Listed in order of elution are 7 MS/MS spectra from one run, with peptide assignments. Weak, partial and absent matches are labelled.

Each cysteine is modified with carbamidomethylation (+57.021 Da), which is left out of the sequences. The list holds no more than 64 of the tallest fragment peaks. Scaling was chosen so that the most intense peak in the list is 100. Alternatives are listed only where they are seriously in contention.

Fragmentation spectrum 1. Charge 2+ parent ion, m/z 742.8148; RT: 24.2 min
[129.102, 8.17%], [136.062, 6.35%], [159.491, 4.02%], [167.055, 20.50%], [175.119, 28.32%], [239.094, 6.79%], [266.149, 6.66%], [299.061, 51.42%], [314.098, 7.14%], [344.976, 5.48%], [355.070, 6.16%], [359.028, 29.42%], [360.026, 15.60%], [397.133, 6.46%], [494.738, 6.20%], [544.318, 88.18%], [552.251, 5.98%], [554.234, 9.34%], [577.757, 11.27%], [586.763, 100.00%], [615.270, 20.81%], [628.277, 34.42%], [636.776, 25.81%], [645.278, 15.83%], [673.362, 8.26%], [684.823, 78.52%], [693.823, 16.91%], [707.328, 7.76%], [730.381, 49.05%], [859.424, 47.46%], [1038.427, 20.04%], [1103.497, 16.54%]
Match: LTS(+79.97)DEEGEPSGKR - 0.98
Calculated monoisotopic mass: 1483.6192 Da
Observed mass: 1483.615 Da
Stretches of unproven order: L1-S3, P9-K12
Annotation:
[129.102, 8.17%] ?, [136.062, 6.35%] ?, [159.491, 4.02%] ?, [167.055, 20.50%] ?, [175.119, 28.32%] y_1, [239.094, 6.79%] ?, [266.149, 6.66%] ?, [299.061, 51.42%] ?, [314.098, 7.14%] ?, [344.976, 5.48%] ?, [355.070, 6.16%] ?, [359.028, 29.42%] ?, [360.026, 15.60%] ?, [397.133, 6.46%] ?, [494.738, 6.20%] y_9++, [544.318, 88.18%] y_5, [552.251, 5.98%] y_10++, [554.234, 9.34%] ?, [577.757, 11.27%] ?, [586.763, 100.00%] y_11-H3PO4++, [615.270, 20.81%] ?, [628.277, 34.42%] ?, [636.776, 25.81%] ?, [645.278, 15.83%] ?, [673.362, 8.26%] y_6, [684.823, 78.52%] ?, [693.823, 16.91%] precursor-H3PO4++, [707.328, 7.76%] ?, [730.381, 49.05%] y_7, [859.424, 47.46%] y_8, [1038.427, 20.04%] ?, [1103.497, 16.54%] y_10

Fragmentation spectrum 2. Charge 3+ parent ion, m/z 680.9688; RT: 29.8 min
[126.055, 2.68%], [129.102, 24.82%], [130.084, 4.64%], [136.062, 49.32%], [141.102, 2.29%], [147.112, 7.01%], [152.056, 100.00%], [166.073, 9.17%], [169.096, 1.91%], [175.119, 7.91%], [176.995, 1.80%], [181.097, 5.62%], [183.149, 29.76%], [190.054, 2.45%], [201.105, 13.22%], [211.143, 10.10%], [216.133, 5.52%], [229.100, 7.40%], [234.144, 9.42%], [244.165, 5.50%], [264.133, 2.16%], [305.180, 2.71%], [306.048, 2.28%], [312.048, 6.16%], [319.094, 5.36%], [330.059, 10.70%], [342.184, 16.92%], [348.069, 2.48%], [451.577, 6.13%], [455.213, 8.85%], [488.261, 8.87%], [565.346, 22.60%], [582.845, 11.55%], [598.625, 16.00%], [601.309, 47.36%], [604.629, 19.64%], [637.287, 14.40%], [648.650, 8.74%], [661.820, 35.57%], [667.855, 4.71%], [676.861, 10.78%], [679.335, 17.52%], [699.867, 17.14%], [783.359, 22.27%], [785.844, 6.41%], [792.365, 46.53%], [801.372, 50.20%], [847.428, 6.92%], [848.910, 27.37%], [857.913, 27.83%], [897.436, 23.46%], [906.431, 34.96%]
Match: MPIEDSS(+79.97)PEKGREEAASK - 0.70 or MPIEDS(+79.97)SPEKGREEAASK - 0.30
Positional isomers that this scan does not fully resolve.
Observed mass: 2039.885 Da
Annotation (best match):
[126.055, 2.68%] ?, [129.102, 24.82%] y_1-H2O, [130.084, 4.64%] y_1-NH3, [136.062, 49.32%] ?, [141.102, 2.29%] ?, [147.112, 7.01%] y_1, [152.056, 100.00%] ?, [166.073, 9.17%] ?, [169.096, 1.91%] ?, [175.119, 7.91%] ?, [176.995, 1.80%] ?, [181.097, 5.62%] ?, [183.149, 29.76%] ?, [190.054, 2.45%] ?, [201.105, 13.22%] a_2, [211.143, 10.10%] ?, [216.133, 5.52%] y_2-H2O, [229.100, 7.40%] b_2, [234.144, 9.42%] y_2, [244.165, 5.50%] ?, [264.133, 2.16%] ?, [305.180, 2.71%] y_3, [306.048, 2.28%] ?, [312.048, 6.16%] ?, [319.094, 5.36%] ?, [330.059, 10.70%] ?, [342.184, 16.92%] b_3, [348.069, 2.48%] ?, [451.577, 6.13%] ?, [455.213, 8.85%] internal PIED, [488.261, 8.87%] y_9++, [565.346, 22.60%] ?, [582.845, 11.55%] ?, [598.625, 16.00%] ?, [601.309, 47.36%] y_11++, [604.629, 19.64%] ?, [637.287, 14.40%] y_17+++, [648.650, 8.74%] ?, [661.820, 35.57%] ?, [667.855, 4.71%] ?, [676.861, 10.78%] ?, [679.335, 17.52%] y_13-H3PO4++, [699.867, 17.14%] ?, [783.359, 22.27%] ?, [785.844, 6.41%] y_14++, [792.365, 46.53%] ?, [801.372, 50.20%] y_15-H3PO4++, [847.428, 6.92%] y_8, [848.910, 27.37%] ?, [857.913, 27.83%] y_16-H3PO4++, [897.436, 23.46%] ?, [906.431, 34.96%] y_17-H3PO4++

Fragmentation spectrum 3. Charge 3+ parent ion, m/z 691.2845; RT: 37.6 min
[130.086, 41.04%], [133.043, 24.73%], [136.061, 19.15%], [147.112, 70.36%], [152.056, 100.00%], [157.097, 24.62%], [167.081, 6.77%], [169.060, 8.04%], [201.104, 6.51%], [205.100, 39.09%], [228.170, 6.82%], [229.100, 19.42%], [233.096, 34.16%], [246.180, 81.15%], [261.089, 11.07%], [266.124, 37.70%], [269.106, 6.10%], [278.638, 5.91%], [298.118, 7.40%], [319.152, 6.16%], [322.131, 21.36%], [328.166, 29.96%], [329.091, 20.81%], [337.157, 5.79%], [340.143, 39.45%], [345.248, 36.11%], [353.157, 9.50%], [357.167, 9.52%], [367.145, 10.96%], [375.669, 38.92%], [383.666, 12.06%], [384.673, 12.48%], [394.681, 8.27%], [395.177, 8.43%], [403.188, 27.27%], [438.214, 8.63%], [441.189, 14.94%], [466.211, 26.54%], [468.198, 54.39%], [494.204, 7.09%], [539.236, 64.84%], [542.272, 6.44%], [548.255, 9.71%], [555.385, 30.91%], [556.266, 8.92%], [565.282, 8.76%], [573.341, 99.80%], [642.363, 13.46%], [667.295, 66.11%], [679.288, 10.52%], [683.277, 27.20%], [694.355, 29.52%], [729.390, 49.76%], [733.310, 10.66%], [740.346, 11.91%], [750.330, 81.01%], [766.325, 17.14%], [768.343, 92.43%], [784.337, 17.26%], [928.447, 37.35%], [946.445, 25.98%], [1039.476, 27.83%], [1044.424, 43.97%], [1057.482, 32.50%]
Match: AMHQAQTMEGCSS(+79.97)PMVVK - 0.95
Calculated monoisotopic mass: 2070.8396 Da
Observed mass: 2070.832 Da
Stretches of unproven order: A1-H3, M8-E9, C11-S12, P14-M15
Annotation:
[130.086, 41.04%] y_1-NH3, [133.043, 24.73%] imm. C(cam), [136.061, 19.15%] ?, [147.112, 70.36%] y_1, [152.056, 100.00%] ?, [157.097, 24.62%] ?, [167.081, 6.77%] ?, [169.060, 8.04%] ?, [201.104, 6.51%] internal PM-CO, [205.100, 39.09%] internal TM-CO, [228.170, 6.82%] y_2-H2O, [229.100, 19.42%] internal PM, [233.096, 34.16%] internal TM, [246.180, 81.15%] y_2, [261.089, 11.07%] internal ME, [266.124, 37.70%] internal HQ, [269.106, 6.10%] internal MH, [278.638, 5.91%] ?, [298.118, 7.40%] ?, [319.152, 6.16%] ?, [322.131, 21.36%] b_3-H2O, [328.166, 29.96%] internal PMV, [329.091, 20.81%] ?, [337.157, 5.79%] ?, [340.143, 39.45%] b_3, [345.248, 36.11%] y_3, [353.157, 9.50%] ?, [357.167, 9.52%] ?, [367.145, 10.96%] ?, [375.669, 38.92%] b_7-H2O++, [383.666, 12.06%] ?, [384.673, 12.48%] b_7++, [394.681, 8.27%] ?, [395.177, 8.43%] ?, [403.188, 27.27%] ?, [438.214, 8.63%] ?, [441.189, 14.94%] b_8-H2O++, [466.211, 26.54%] ?, [468.198, 54.39%] b_4, [494.204, 7.09%] y_8++, [539.236, 64.84%] b_5, [542.272, 6.44%] ?, [548.255, 9.71%] ?, [555.385, 30.91%] ?, [556.266, 8.92%] ?, [565.282, 8.76%] ?, [573.341, 99.80%] y_5, [642.363, 13.46%] y_6-H3PO4, [667.295, 66.11%] b_6, [679.288, 10.52%] ?, [683.277, 27.20%] ?, [694.355, 29.52%] ?, [729.390, 49.76%] y_7-H3PO4, [733.310, 10.66%] ?, [740.346, 11.91%] y_6, [750.330, 81.01%] b_7-H2O, [766.325, 17.14%] ?, [768.343, 92.43%] b_7, [784.337, 17.26%] ?, [928.447, 37.35%] ?, [946.445, 25.98%] y_9-H3PO4, [1039.476, 27.83%] ?, [1044.424, 43.97%] y_9, [1057.482, 32.50%] ?

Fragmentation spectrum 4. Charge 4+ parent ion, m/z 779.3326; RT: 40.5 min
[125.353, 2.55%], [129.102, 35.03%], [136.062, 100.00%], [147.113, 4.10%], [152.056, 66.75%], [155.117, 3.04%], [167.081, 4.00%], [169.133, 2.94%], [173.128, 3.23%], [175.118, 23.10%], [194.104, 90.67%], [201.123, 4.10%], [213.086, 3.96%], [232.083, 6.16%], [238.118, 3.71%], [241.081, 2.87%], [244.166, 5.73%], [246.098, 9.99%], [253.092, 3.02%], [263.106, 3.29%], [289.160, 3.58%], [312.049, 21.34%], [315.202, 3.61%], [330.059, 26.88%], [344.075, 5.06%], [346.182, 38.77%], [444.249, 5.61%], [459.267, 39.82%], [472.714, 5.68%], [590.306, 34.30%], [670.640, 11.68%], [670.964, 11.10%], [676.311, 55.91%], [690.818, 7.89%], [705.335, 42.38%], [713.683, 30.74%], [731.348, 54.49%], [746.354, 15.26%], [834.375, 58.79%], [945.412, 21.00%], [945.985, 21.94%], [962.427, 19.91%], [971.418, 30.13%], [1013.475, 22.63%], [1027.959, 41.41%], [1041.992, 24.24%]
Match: KLTDTS(+79.97)KDEENHEESESLQEDMLGNR - 0.30 or KLT(+79.97)DTSKDEENHEESESLQEDMLGNR - 0.15 or KLTDTSKDEENHEES(+79.97)ESLQEDMLGNR - 0.15 or KLTDT(+79.97)SKDEENHEESESLQEDMLGNR - 0.15
Positional isomers that this scan does not fully resolve.
Observed mass: 3113.301 Da
Annotation (best match):
[125.353, 2.55%] ?, [129.102, 35.03%] ?, [136.062, 100.00%] ?, [147.113, 4.10%] ?, [152.056, 66.75%] ?, [155.117, 3.04%] ?, [167.081, 4.00%] ?, [169.133, 2.94%] ?, [173.128, 3.23%] ?, [175.118, 23.10%] y_1, [194.104, 90.67%] ?, [201.123, 4.10%] ?, [213.086, 3.96%] ?, [232.083, 6.16%] ?, [238.118, 3.71%] ?, [241.081, 2.87%] ?, [244.166, 5.73%] ?, [246.098, 9.99%] ?, [253.092, 3.02%] ?, [263.106, 3.29%] ?, [289.160, 3.58%] y_2, [312.049, 21.34%] ?, [315.202, 3.61%] ?, [330.059, 26.88%] ?, [344.075, 5.06%] ?, [346.182, 38.77%] y_3, [444.249, 5.61%] ?, [459.267, 39.82%] y_4, [472.714, 5.68%] y_8-H2O++, [590.306, 34.30%] y_5, [670.640, 11.68%] ?, [670.964, 11.10%] ?, [676.311, 55.91%] ?, [690.818, 7.89%] b_12-H3PO4++, [705.335, 42.38%] y_6, [713.683, 30.74%] ?, [731.348, 54.49%] ?, [746.354, 15.26%] ?, [834.375, 58.79%] y_7, [945.412, 21.00%] y_8-NH3, [945.985, 21.94%] ?, [962.427, 19.91%] y_8, [971.418, 30.13%] b_17-H3PO4++, [1013.475, 22.63%] ?, [1027.959, 41.41%] b_18-H3PO4++, [1041.992, 24.24%] ?

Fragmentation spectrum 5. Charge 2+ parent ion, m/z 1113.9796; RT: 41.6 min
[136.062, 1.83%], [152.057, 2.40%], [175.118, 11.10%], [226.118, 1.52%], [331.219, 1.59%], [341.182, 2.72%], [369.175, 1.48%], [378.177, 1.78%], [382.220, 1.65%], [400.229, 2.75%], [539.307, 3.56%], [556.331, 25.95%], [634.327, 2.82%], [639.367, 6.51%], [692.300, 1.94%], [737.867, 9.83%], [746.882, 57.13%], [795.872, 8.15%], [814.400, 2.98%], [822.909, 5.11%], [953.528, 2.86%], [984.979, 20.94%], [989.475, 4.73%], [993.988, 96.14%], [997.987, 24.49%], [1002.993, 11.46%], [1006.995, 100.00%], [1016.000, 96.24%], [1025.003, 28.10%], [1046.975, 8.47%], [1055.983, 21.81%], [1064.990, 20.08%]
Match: (-17.03)-QGSITS(+79.97)PQANEQSVT(+79.97)PQRR - 0.75 or (-17.03)-QGSITS(+79.97)PQANEQS(+79.97)VTPQRR - 0.05 or (-17.03)-QGS(+79.97)ITSPQANEQSVT(+79.97)PQRR - 0.05
Positional isomers that this scan does not fully resolve.
Observed mass: 2225.945 Da
Annotation (best match):
[136.062, 1.83%] ?, [152.057, 2.40%] ?, [175.118, 11.10%] y_1, [226.118, 1.52%] ?, [331.219, 1.59%] y_2, [341.182, 2.72%] a_4, [369.175, 1.48%] b_4, [378.177, 1.78%] ?, [382.220, 1.65%] internal PQR, [400.229, 2.75%] ?, [539.307, 3.56%] y_4-NH3, [556.331, 25.95%] y_4, [634.327, 2.82%] y_11-H3PO4++, [639.367, 6.51%] y_5-H3PO4, [692.300, 1.94%] ?, [737.867, 9.83%] ?, [746.882, 57.13%] y_13-H3PO4++, [795.872, 8.15%] y_13++, [814.400, 2.98%] ?, [822.909, 5.11%] ?, [953.528, 2.86%] y_8-H3PO4, [984.979, 20.94%] ?, [989.475, 4.73%] ?, [993.988, 96.14%] ?, [997.987, 24.49%] ?, [1002.993, 11.46%] ?, [1006.995, 100.00%] ?, [1016.000, 96.24%] ?, [1025.003, 28.10%] ?, [1046.975, 8.47%] ?, [1055.983, 21.81%] ?, [1064.990, 20.08%] precursor-H3PO4++

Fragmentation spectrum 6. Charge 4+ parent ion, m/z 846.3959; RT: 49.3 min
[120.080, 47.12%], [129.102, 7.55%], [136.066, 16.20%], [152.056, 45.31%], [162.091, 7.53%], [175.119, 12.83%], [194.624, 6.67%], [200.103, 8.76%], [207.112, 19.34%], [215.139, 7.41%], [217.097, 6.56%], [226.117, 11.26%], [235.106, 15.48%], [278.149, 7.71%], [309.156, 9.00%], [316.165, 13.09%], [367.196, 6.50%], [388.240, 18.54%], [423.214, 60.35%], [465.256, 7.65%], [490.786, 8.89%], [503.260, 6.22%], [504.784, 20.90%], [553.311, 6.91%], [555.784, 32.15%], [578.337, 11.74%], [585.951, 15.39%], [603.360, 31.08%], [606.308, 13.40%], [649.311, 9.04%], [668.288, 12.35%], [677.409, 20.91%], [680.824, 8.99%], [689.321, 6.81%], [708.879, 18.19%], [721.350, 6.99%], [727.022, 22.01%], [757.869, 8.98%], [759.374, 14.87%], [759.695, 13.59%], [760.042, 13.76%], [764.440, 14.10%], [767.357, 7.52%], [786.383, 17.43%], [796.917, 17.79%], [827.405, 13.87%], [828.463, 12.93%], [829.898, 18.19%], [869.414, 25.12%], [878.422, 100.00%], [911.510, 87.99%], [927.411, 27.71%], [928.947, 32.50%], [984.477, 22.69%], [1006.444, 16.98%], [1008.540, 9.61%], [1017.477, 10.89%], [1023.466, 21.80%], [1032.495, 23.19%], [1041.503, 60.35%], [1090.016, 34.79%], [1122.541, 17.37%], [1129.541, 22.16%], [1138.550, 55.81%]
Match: FSVIRPQT(+79.97)PPPQTPSSCLTPVS(+79.97)PGTSDGRR - 0.85 or FSVIRPQT(+79.97)PPPQTPSSCLT(+79.97)PVSPGTSDGRR - 0.05
Positional isomers that this scan does not fully resolve.
Calculated monoisotopic mass: 3381.5578 Da
Observed mass: 3381.554 Da
Stretches of unproven order: F1-S2, V3-R5, P6-Q7, T8-T13, P14-S22, P23-S26, G28-R29
Annotation (best match):
[120.080, 47.12%] imm. F, [129.102, 7.55%] ?, [136.066, 16.20%] ?, [152.056, 45.31%] ?, [162.091, 7.53%] ?, [175.119, 12.83%] y_1, [194.624, 6.67%] y_3++, [200.103, 8.76%] ?, [207.112, 19.34%] a_2, [215.139, 7.41%] internal LT, [217.097, 6.56%] b_2-H2O, [226.117, 11.26%] internal PQ, [235.106, 15.48%] b_2, [278.149, 7.71%] ?, [309.156, 9.00%] ?, [316.165, 13.09%] b_3-H2O, [367.196, 6.50%] ?, [388.240, 18.54%] y_3, [423.214, 60.35%] y_8++, [465.256, 7.65%] ?, [490.786, 8.89%] ?, [503.260, 6.22%] y_4, [504.784, 20.90%] b_9-H3PO4++, [553.311, 6.91%] b_10-H3PO4++, [555.784, 32.15%] y_11-H3PO4++, [578.337, 11.74%] ?, [585.951, 15.39%] ?, [603.360, 31.08%] b_5, [606.308, 13.40%] y_12-H3PO4++, [649.311, 9.04%] ?, [668.288, 12.35%] ?, [677.409, 20.91%] ?, [680.824, 8.99%] ?, [689.321, 6.81%] ?, [708.879, 18.19%] ?, [721.350, 6.99%] ?, [727.022, 22.01%] ?, [757.869, 8.98%] ?, [759.374, 14.87%] ?, [759.695, 13.59%] ?, [760.042, 13.76%] ?, [764.440, 14.10%] ?, [767.357, 7.52%] ?, [786.383, 17.43%] y_15-H3PO4++, [796.917, 17.79%] ?, [827.405, 13.87%] y_8-H2O, [828.463, 12.93%] b_7, [829.898, 18.19%] y_16-H3PO4++, [869.414, 25.12%] ?, [878.422, 100.00%] y_17-H3PO4++, [911.510, 87.99%] b_8-H3PO4, [927.411, 27.71%] y_17++, [928.947, 32.50%] y_18-H3PO4++, [984.477, 22.69%] ?, [1006.444, 16.98%] ?, [1008.540, 9.61%] ?, [1017.477, 10.89%] ?, [1023.466, 21.80%] ?, [1032.495, 23.19%] ?, [1041.503, 60.35%] y_20-H3PO4++, [1090.016, 34.79%] y_21-H3PO4++, [1122.541, 17.37%] ?, [1129.541, 22.16%] ?, [1138.550, 55.81%] y_22-H3PO4++

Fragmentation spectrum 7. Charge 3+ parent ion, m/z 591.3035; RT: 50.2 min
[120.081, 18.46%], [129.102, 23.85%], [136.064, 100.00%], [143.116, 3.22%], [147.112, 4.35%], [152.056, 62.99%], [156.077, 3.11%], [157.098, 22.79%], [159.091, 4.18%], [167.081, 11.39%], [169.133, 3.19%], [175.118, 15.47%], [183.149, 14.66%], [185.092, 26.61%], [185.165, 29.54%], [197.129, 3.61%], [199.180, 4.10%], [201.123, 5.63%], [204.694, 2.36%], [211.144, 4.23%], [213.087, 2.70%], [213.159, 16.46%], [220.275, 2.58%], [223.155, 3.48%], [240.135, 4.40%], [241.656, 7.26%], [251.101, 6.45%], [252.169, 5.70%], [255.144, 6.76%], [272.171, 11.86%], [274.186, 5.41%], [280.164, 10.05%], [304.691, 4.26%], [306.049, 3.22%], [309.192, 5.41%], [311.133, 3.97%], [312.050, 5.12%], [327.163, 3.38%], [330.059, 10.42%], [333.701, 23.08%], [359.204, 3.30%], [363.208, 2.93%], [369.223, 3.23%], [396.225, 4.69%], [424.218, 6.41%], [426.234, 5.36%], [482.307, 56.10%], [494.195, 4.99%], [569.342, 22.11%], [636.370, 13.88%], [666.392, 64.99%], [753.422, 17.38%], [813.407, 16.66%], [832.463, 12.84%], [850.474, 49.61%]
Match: IVSGS(+79.97)PISTPSPSPLPR - 0.75 or IVS(+79.97)GSPISTPSPSPLPR - 0.10 or IVSGSPIST(+79.97)PSPSPLPR - 0.05 or IVSGSPIS(+79.97)TPSPSPLPR - 0.05
Positional isomers that this scan does not fully resolve.
Observed mass: 1770.889 Da
Annotation (best match):
[120.081, 18.46%] ?, [129.102, 23.85%] ?, [136.064, 100.00%] ?, [143.116, 3.22%] ?, [147.112, 4.35%] ?, [152.056, 62.99%] ?, [156.077, 3.11%] ?, [157.098, 22.79%] internal PS-CO, [159.091, 4.18%] ?, [167.081, 11.39%] internal PS-H2O, [169.133, 3.19%] ?, [175.118, 15.47%] y_1, [183.149, 14.66%] internal PI-CO, [185.092, 26.61%] internal PS, [185.165, 29.54%] a_2, [197.129, 3.61%] ?, [199.180, 4.10%] ?, [201.123, 5.63%] internal IS, [204.694, 2.36%] ?, [211.144, 4.23%] internal PI, [213.087, 2.70%] ?, [213.159, 16.46%] b_2, [220.275, 2.58%] ?, [223.155, 3.48%] ?, [240.135, 4.40%] ?, [241.656, 7.26%] y_4++, [251.101, 6.45%] ?, [252.169, 5.70%] ?, [255.144, 6.76%] y_2-NH3, [272.171, 11.86%] y_2, [274.186, 5.41%] ?, [280.164, 10.05%] ?, [304.691, 4.26%] ?, [306.049, 3.22%] ?, [309.192, 5.41%] ?, [311.133, 3.97%] ?, [312.050, 5.12%] ?, [327.163, 3.38%] ?, [330.059, 10.42%] ?, [333.701, 23.08%] y_6++, [359.204, 3.30%] ?, [363.208, 2.93%] ?, [369.223, 3.23%] ?, [396.225, 4.69%] ?, [424.218, 6.41%] ?, [426.234, 5.36%] b_5-H3PO4, [482.307, 56.10%] y_4, [494.195, 4.99%] ?, [569.342, 22.11%] y_5, [636.370, 13.88%] b_7-H3PO4, [666.392, 64.99%] y_6, [753.422, 17.38%] y_7, [813.407, 16.66%] ?, [832.463, 12.84%] y_8-H2O, [850.474, 49.61%] y_8

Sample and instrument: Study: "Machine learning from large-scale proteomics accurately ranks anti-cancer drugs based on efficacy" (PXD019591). The origin of the sample is Homo sapiens. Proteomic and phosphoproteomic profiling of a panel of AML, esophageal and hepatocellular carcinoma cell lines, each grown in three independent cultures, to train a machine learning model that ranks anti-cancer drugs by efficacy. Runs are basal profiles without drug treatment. Recorded for this sample: material: cancer cell line. The digestion used trypsin. The measurements were made on Q Exactive Plus.